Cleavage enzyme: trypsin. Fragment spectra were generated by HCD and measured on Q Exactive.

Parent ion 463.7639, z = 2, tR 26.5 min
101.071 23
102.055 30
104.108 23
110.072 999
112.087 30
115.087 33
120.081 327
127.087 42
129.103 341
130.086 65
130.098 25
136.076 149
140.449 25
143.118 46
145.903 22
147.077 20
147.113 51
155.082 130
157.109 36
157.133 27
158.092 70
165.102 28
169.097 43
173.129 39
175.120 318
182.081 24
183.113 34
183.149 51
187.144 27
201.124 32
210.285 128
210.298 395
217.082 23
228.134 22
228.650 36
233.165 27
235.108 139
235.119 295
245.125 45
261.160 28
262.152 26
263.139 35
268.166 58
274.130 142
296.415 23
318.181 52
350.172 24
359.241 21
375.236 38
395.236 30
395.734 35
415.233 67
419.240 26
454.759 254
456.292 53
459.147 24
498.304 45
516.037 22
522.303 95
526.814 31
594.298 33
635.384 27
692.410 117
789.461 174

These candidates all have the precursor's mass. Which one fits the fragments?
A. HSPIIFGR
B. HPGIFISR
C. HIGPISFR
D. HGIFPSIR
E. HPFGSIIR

B = HPGIFISR.

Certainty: firm, 99%
Fragment ions:
  110.072 H immonium
  120.081 F immonium
  175.120 y1
  235.119 b2
  454.759 precursor-H2O++
  789.461 y7
  274.130 b3-H2O
  155.082 int(PG)
  692.410 y6
  522.303 y4
  158.092 y1-NH3
  415.233 int(PGIF)
  268.166 int(PGI)
  318.181 int(GIF)
  245.125 y2-NH3
  127.087 int(PG-CO)
  173.129 int(IS-CO)
  375.236 y3
  157.109 y1-H2O
  183.113 int(IS-H2O)
  201.124 int(IS)
  395.236 y7++
  112.087 R-NH3 immonium
  261.160 int(IF)
  233.165 int(IF-CO)
  635.384 y5
  262.152 y2